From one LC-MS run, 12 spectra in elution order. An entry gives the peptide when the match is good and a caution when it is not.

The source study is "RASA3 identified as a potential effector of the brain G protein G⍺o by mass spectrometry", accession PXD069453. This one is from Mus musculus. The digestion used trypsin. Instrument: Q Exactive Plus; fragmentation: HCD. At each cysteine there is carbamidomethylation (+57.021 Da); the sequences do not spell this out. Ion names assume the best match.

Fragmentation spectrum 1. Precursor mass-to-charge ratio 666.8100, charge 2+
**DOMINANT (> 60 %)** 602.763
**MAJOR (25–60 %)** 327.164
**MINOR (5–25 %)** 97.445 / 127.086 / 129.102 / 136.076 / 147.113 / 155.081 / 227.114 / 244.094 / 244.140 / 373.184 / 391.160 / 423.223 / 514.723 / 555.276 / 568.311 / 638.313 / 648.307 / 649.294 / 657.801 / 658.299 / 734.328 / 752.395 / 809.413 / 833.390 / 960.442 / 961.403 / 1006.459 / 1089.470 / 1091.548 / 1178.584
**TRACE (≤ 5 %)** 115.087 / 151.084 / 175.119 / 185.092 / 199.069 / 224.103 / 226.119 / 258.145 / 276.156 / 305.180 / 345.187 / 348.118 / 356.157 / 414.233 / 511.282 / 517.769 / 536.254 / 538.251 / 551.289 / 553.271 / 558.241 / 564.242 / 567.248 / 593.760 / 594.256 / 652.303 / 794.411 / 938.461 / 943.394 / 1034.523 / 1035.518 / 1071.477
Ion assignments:
mz,ion
147.113,y1 +K
305.180,y3 +SA
960.442,y8
1089.470,y9 +E
244.140,b2 +SR
373.184,b3 +E
536.254,b4 +Y
514.723,b8 2+
558.241,b9 2+ +S
593.760,b10 2+ +A
129.102,y1-H2O
652.303,y6-NH3
1071.477,y9-H2O
227.114,b2-NH3
356.157,b3-NH3
345.187,a3
657.801,precursor-H2O 2+
658.299,precursor-NH3 2+
136.076,imm. Y
594.256,b10 2+ M+1
Plausible peptides:
1. SREYQLNDSAK, carrying a sodium ion in place of a proton (+21.982 Da) at an undetermined site - fairly confident, 90%

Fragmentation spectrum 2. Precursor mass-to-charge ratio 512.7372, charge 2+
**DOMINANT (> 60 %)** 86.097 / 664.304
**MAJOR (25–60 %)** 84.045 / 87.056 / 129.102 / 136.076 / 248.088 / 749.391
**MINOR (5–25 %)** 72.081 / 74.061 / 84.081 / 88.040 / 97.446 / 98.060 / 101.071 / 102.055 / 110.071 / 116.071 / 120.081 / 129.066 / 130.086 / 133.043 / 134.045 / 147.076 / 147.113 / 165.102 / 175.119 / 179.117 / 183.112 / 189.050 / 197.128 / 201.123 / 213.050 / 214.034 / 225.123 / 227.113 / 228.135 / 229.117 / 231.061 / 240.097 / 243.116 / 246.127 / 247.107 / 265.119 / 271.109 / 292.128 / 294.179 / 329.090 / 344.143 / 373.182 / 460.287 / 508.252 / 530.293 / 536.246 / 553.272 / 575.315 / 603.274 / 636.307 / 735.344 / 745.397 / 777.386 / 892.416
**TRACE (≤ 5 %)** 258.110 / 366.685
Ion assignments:
mz,ion
134.045,y1 +D
248.088,y2 +N
373.182,b3 +SRE
536.246,b4 +Y
664.304,b5 +Q
777.386,b6 +L
231.061,y2-NH3
344.143,y3-NH3
227.113,b2-NH3
508.252,a4
636.307,a5
749.391,a6
84.045,imm. E-H2O
86.097,imm. L/I
87.056,imm. N
88.040,imm. D
101.071,imm. Q
102.055,imm. E
136.076,imm. Y
Plausible peptides:
1. SREYQLND - confident, 98%
Mods: none

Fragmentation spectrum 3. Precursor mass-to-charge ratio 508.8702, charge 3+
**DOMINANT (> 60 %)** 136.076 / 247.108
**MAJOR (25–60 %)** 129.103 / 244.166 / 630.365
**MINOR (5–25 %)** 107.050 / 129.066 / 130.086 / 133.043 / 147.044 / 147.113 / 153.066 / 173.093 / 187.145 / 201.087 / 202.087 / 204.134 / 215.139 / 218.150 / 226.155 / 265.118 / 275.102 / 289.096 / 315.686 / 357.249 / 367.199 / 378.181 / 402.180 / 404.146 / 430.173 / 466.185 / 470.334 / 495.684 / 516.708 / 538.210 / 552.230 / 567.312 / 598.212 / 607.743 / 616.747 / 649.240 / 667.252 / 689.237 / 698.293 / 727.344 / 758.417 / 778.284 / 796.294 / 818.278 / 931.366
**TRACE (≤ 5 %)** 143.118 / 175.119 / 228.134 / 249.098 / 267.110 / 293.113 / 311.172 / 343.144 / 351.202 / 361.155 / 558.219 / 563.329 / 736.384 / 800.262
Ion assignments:
mz,ion
147.113,y1 +K
218.150,y2 +A
378.181,y3 +C
538.210,y4 +C
667.252,y5 +E
818.278,y6 +E(na)
931.366,y7 +L
466.185,y7 2+
516.708,y8 2+ +T
552.230,y9 2+ +A
616.747,y10 2+ +E
293.113,b2 +EY
129.103,y1-H2O
130.086,y1-NH3
361.155,y3-NH3
649.240,y5-H2O
800.262,y6-H2O
607.743,y10-H2O 2+
275.102,b2-H2O
404.146,b3-H2O
265.118,a2
133.043,imm. C(cam)
136.076,imm. Y
Plausible peptides:
1. EYEATLEECCAK and a sodium ion in place of a proton (+21.982 Da), position not fixed by the fragments - fairly confident, 90%

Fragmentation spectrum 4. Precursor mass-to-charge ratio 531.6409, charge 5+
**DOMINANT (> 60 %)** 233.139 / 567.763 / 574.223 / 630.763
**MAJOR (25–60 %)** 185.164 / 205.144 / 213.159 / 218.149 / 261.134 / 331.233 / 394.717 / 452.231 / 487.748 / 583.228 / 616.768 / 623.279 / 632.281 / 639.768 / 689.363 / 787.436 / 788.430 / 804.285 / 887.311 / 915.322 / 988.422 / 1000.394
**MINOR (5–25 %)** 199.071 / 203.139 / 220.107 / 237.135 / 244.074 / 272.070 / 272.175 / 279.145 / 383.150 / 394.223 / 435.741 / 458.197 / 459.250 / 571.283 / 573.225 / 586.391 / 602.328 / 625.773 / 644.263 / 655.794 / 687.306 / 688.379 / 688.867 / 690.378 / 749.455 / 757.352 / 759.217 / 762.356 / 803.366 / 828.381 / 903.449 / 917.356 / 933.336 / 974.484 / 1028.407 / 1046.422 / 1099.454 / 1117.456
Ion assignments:
mz,ion
218.149,y2 +AK
331.233,y3 +L
788.430,y7
394.717,y7 2+
903.449,y8 +D
452.231,y8 2+
974.484,y9 +A
487.748,y9 2+
567.763,y10 2+ +C
632.281,y11 2+ +E
279.145,b2 +(ac)-VH
583.228,b9 2+
639.768,b10 2+ +L
623.279,y11-H2O 2+
261.134,b2-H2O
574.223,b9-H2O 2+
630.763,b10-H2O 2+
687.306,b11-H2O 2+
458.197,int(ADDR)
Plausible peptides:
1. (ac)-VHKECCHGDLLECADDRADLAK - doubtful, 35%

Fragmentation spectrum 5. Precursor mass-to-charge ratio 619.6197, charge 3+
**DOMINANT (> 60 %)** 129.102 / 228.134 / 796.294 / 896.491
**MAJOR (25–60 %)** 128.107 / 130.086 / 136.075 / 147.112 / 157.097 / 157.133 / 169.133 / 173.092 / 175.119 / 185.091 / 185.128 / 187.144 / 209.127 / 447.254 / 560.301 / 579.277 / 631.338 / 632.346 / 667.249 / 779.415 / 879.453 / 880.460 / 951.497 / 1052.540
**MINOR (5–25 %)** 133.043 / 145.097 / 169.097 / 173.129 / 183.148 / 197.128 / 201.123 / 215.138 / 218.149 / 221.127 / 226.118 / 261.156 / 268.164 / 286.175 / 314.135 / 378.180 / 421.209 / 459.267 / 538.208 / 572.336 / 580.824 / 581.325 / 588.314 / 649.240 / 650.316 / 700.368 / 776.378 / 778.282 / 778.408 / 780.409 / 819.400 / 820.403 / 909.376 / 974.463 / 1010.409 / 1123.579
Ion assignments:
mz,ion
147.112,y1 +K
218.149,y2 +A
378.180,y3 +C
538.208,y4 +C
667.249,y5 +E
796.294,y6 +E
909.376,y7 +L
185.128,b2 +LA
776.378,b6
129.102,y1-H2O
130.086,y1-NH3
201.123,y2-NH3
649.240,y5-H2O
778.282,y6-H2O
157.133,a2
268.164,int(ATL-H2O)
286.175,int(ATL)
133.043,imm. C(cam)
136.075,imm. Y
Plausible peptides:
1. LAK(ac)EYEATLEECCAK - tentative, 55%
2. (ac)-LAKEYEATLEECCAK - doubtful, 35%
These differ only in where the modification sits.

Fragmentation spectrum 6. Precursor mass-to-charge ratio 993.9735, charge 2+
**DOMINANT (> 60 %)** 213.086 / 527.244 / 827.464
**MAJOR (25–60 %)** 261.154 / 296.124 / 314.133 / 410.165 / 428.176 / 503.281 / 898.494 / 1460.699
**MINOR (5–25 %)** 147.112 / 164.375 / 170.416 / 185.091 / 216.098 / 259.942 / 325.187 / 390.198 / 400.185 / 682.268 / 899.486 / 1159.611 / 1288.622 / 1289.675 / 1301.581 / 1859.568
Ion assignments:
mz,ion
147.112,y1 +K
261.154,y2 +N
390.198,y3 +E
503.281,y4 +L
827.464,y7 +PNI
898.494,y8 +A
1159.611,y11 +GGF
1460.699,y14 +GDE
213.086,b2 +(+26)-DA
314.133,b3 +T
428.176,b4 +N
527.244,b5 +V
296.124,b3-H2O
410.165,b4-H2O
682.268,b7-NH3
185.091,a2
216.098,int(TN)
325.187,int(PNI)
Plausible peptides:
1. (+26)-DATNVGDEGGFAPNILENK - fairly confident, 90%
Mods: an acetaldehyde adduct on the N-terminus

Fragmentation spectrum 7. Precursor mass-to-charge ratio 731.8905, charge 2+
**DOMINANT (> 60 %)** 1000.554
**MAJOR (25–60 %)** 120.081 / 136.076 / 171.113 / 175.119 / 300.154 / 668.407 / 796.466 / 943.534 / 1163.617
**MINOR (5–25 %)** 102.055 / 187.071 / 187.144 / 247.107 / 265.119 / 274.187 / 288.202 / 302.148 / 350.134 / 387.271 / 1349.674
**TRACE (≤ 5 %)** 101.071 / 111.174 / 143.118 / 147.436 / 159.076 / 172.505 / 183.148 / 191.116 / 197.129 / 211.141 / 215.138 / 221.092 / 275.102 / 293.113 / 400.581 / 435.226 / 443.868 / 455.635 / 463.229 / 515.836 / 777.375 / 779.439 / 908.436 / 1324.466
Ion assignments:
mz,ion
175.119,y1 +R
274.187,y2 +V
387.271,y3 +L
668.407,y6 +N(-nh3)AI
796.466,y7 +Q
943.534,y8 +F
1000.554,y9 +G
1163.617,y10 +Y
1349.674,y12 +GE
171.113,b2 +LG
300.154,b3 +E
779.439,y7-NH3
143.118,a2
159.076,int(GE-CO)
187.071,int(GE)
221.092,int(YG)
265.119,int(EY-CO)
275.102,int(EY-H2O)
293.113,int(EY)
350.134,int(GEY)
101.071,imm. Q
102.055,imm. E
120.081,imm. F
136.076,imm. Y
Plausible peptides:
1. LGEYGFQN(-nh3)AILVR - doubtful, 35%
2. LGEYGFQN(-nh3)ALIVR - doubtful, 35%
The sequence fits with Ile and with Leu.

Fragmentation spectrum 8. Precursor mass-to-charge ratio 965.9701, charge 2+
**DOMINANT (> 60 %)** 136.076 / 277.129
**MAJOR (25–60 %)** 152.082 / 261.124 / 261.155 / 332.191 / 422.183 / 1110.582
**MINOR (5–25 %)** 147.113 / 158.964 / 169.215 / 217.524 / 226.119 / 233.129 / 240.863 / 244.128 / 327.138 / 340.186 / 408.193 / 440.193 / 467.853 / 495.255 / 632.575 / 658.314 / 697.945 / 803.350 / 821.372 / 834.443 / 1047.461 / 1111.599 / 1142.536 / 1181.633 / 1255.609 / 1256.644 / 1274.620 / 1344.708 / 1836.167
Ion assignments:
mz,ion
147.113,y1 +K
261.155,y2 +N
332.191,y3 +A
495.255,y4 +Y
658.314,y5 +Y
1110.582,y9
1181.633,y10 +A
277.129,b2 +(ac)-HP
440.193,b3 +Y
821.372,b6 +FYA
1047.461,b8 +PE
244.128,y2-NH3
422.183,b3-H2O
803.350,b6-H2O
1142.536,b9-H2O
1255.609,b10-H2O
152.082,a1
233.129,int(PY-CO)
261.124,int(PY)
340.186,int(PEL)
408.193,int(PYF)
136.076,imm. Y
Plausible peptides:
1. (ac)-HPYFYAPELLYYANK - tentative, 40%

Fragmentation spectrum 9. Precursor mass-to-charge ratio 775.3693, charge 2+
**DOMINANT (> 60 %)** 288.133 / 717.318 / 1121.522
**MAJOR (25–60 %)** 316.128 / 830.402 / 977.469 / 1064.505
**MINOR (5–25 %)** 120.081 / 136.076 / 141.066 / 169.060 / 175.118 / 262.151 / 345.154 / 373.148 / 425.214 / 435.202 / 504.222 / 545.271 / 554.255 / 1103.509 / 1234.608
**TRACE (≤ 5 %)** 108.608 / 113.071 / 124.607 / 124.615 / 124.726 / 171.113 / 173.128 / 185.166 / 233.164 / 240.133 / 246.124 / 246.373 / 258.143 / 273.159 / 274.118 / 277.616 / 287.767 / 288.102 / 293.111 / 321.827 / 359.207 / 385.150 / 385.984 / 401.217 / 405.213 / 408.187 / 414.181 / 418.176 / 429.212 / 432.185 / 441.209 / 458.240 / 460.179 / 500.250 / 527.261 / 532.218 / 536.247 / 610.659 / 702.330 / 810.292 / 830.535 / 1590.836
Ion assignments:
mz,ion
175.118,y1 +R
262.151,y2 +S
425.214,y3 +Y
554.255,y4 +E
717.318,y5 +Y
830.402,y6 +L
977.469,y7 +F
1064.505,y8 +S
1121.522,y9 +G
1234.608,y10 +L
169.060,b2 +D(-h2o)A
316.128,b3 +F
429.212,b4 +L
408.187,y3-NH3
536.247,y4-H2O
1103.509,y9-H2O
702.330,b7-H2O
141.066,a2
288.133,a3
401.217,a4
171.113,int(LG)
240.133,int(LGS-H2O)
258.143,int(LGS)
293.111,int(YE)
405.213,int(FLGS)
120.081,imm. F
136.076,imm. Y
Plausible peptides:
1. D(-h2o)AFLGSFLYEYSR - fairly confident, 90%
Mods: dehydration on D1

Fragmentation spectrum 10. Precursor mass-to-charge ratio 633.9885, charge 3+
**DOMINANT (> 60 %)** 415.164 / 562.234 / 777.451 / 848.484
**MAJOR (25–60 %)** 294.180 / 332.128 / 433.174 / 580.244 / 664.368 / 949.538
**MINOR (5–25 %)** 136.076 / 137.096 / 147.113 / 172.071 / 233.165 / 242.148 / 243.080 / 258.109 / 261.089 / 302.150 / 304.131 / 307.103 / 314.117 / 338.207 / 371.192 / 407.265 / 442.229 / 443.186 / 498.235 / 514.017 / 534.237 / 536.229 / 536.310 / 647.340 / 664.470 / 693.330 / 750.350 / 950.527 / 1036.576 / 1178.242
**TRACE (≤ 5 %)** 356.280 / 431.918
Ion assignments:
mz,ion
147.113,y1 +K
294.180,y2 +F
407.265,y3 +L
536.310,y4 +E
664.368,y5 +Q
777.451,y6 +I
848.484,y7 +A
949.538,y8 +T
1036.576,y9 +S
261.089,b2 +(+26)-M(ox)S
332.128,b3 +A
433.174,b4 +T
580.244,b5 +F
693.330,b6 +I
750.350,b7 +G
647.340,y5-NH3
243.080,b2-H2O
314.117,b3-H2O
415.164,b4-H2O
562.234,b5-H2O
304.131,a3
172.071,int(GN)
242.148,int(IQ)
258.109,int(QE)
371.192,int(IQE)
442.229,int(AIQE)
Plausible peptides:
1. (+26)-M(ox)SATFIGNSTAIQELFK - fairly confident, 90%
Mods: an acetaldehyde adduct on the N-terminus and oxidation on M1

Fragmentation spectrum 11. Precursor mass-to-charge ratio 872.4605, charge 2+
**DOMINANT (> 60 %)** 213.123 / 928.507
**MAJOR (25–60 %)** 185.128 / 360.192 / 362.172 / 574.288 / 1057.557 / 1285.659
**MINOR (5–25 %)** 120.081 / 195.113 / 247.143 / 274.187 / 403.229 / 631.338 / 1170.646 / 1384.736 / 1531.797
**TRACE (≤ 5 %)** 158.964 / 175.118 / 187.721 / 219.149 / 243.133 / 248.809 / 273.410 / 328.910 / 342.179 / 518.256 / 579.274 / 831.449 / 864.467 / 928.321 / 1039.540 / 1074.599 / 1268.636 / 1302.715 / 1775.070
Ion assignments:
mz,ion
175.118,y1 +R
274.187,y2 +V
403.229,y3 +E
518.256,y4 +D
631.338,y5 +I
831.449,y7 +TV
928.507,y8 +P
1057.557,y9 +E
1170.646,y10 +L
1285.659,y11 +D
1384.736,y12 +V
1531.797,y13 +F
213.123,b2 +(ac)-AV
360.192,b3 +F
574.288,b5 +VD
1039.540,y9-H2O
1268.636,y11-NH3
195.113,b2-H2O
342.179,b3-H2O
185.128,a2
219.149,int(VF-CO)
243.133,int(LE)
247.143,int(VF)
362.172,int(FVD)
120.081,imm. F
Plausible peptides:
1. (ac)-AVFVDLEPTVIDEVR - fairly confident, 85%
Mods: acetylation on the N-terminus

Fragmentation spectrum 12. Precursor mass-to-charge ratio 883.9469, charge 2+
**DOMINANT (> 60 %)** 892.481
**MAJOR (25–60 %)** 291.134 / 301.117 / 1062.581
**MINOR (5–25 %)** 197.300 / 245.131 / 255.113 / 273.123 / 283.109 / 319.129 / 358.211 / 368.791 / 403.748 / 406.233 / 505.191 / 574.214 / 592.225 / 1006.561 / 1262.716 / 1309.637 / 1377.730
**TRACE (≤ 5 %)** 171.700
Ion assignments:
mz,ion
406.233,y4
892.481,y8
1062.581,y10 +GI
1262.716,y12 +SL
1377.730,y13 +D
319.129,b2 +(ac)-EF
505.191,b4 +AD
592.225,b5 +S
301.117,b2-H2O
574.214,b5-H2O
291.134,a2
245.131,int(PF)
358.211,int(IPF)
Plausible peptides:
1. (ac)-EFADSLGIPFLETSAK - tentative, 40%